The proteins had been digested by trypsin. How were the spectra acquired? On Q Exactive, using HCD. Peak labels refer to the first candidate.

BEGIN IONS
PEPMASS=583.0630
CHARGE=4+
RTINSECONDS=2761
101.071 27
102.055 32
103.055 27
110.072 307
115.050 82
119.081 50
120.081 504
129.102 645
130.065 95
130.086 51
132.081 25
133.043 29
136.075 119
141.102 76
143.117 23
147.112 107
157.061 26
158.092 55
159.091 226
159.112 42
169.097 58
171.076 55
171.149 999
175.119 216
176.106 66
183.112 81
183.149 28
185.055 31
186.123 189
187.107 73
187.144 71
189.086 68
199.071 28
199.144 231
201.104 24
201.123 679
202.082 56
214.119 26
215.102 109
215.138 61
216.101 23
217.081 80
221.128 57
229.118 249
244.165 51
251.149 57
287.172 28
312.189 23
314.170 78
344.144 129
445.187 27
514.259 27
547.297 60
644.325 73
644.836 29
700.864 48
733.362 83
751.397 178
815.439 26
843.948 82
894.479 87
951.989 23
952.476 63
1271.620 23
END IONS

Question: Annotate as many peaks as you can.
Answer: y1+ +R at 175.119 | y4+ +LC(cam)V at 547.297 | y6+ +GE at 733.362 | y11++ at 644.325 | y12++ +L at 700.864 | y13++ +T at 751.397 | y14++ +K at 815.439 | y15++ +G at 843.948 | y16++ +T at 894.479 | y17++ +D at 951.989 | b2+ +VV at 199.144 | b3+ +D at 314.170 | y1-NH3+ at 158.092 | a2+ at 171.149 | internal-TGK at 287.172 | internal-DLD at 344.144 | internal-DLDT at 445.187 | imm. Q at 101.071 | imm. E at 102.055 | imm. C(cam) at 133.043

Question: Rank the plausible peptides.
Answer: VVDLDTGKTLGVNQRGELC(cam)VR - almost certain

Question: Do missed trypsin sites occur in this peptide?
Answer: Missed sites: 2, after K8 and R15.